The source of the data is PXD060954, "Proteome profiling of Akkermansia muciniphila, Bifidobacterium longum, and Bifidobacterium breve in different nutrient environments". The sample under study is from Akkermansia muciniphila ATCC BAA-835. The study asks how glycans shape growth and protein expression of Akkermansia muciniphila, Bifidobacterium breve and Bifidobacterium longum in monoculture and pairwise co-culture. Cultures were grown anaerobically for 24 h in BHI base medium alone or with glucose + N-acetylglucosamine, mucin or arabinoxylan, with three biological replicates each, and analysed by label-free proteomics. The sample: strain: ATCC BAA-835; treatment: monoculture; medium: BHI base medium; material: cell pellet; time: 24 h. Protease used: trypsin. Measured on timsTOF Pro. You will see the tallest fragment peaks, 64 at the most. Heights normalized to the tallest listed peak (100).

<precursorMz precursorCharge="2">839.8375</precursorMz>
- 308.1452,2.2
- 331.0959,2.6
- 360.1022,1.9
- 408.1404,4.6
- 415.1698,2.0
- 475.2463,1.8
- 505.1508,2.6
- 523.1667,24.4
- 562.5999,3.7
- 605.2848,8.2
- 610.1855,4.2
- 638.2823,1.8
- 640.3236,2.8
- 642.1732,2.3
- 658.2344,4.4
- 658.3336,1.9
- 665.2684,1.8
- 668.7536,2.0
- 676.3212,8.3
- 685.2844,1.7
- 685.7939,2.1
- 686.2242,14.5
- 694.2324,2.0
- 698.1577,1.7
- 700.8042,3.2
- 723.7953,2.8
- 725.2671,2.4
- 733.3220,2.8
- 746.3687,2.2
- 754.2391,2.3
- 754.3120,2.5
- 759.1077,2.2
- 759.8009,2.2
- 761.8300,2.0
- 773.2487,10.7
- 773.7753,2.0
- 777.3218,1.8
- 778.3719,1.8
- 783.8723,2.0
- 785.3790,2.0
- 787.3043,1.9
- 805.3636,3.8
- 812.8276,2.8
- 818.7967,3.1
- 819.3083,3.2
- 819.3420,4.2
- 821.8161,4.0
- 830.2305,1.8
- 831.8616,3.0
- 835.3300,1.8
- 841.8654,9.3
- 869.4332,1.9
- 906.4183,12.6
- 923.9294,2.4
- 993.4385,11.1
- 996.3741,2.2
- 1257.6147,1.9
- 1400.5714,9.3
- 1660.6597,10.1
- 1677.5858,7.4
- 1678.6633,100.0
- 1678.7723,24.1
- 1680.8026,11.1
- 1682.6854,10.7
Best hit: YDEDYSTEADDVTR, 99%
PTMs: none
Formula: C69H99N17O32
Error: -2.2 ppm
Share of listed intensity explained: 55%
Backbone bonds with an ion: 8 of 13
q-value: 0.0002
Protein's organism: Akkermansia muciniphila
Specificity: one end was not made by the enzyme
Stretches of unproven order: Y1-D2, D10-R14
Annotation:
- 308.1452,2.2 "unknown"
- 331.0959,2.6 "unknown"
- 360.1022,1.9 "int(DED)"
- 408.1404,4.6 "b3"
- 415.1698,2.0 "unknown"
- 475.2463,1.8 "unknown"
- 505.1508,2.6 "b4-H2O"
- 523.1667,24.4 "b4"
- 562.5999,3.7 "unknown"
- 605.2848,8.2 "y5"
- 610.1855,4.2 "unknown"
- 638.2823,1.8 "unknown"
- 640.3236,2.8 "unknown"
- 642.1732,2.3 "unknown"
- 658.2344,4.4 "a5"
- 658.3336,1.9 "unknown"
- 665.2684,1.8 "unknown"
- 668.7536,2.0 "unknown"
- 676.3212,8.3 "y6"
- 685.2844,1.7 "unknown"
- 685.7939,2.1 "unknown"
- 686.2242,14.5 "b5"
- 694.2324,2.0 "unknown"
- 698.1577,1.7 "unknown"
- 700.8042,3.2 "unknown"
- 723.7953,2.8 "unknown"
- 725.2671,2.4 "unknown"
- 733.3220,2.8 "unknown"
- 746.3687,2.2 "unknown"
- 754.2391,2.3 "unknown"
- 754.3120,2.5 "unknown"
- 759.1077,2.2 "unknown"
- 759.8009,2.2 "unknown"
- 761.8300,2.0 "unknown"
- 773.2487,10.7 "b6"
- 773.7753,2.0 "unknown"
- 777.3218,1.8 "unknown"
- 778.3719,1.8 "unknown"
- 783.8723,2.0 "unknown"
- 785.3790,2.0 "unknown"
- 787.3043,1.9 "unknown"
- 805.3636,3.8 "y7"
- 812.8276,2.8 "unknown"
- 818.7967,3.1 "unknown"
- 819.3083,3.2 "unknown"
- 819.3420,4.2 "unknown"
- 821.8161,4.0 "unknown"
- 830.2305,1.8 "unknown"
- 831.8616,3.0 "unknown"
- 835.3300,1.8 "unknown"
- 841.8654,9.3 "unknown"
- 869.4332,1.9 "unknown"
- 906.4183,12.6 "y8"
- 923.9294,2.4 "unknown"
- 993.4385,11.1 "y9"
- 996.3741,2.2 "unknown"
- 1257.6147,1.9 "unknown"
- 1400.5714,9.3 "y12"
- 1660.6597,10.1 "unknown"
- 1677.5858,7.4 "unknown"
- 1678.6633,100.0 "precursor"
- 1678.7723,24.1 "unknown"
- 1680.8026,11.1 "unknown"
- 1682.6854,10.7 "unknown"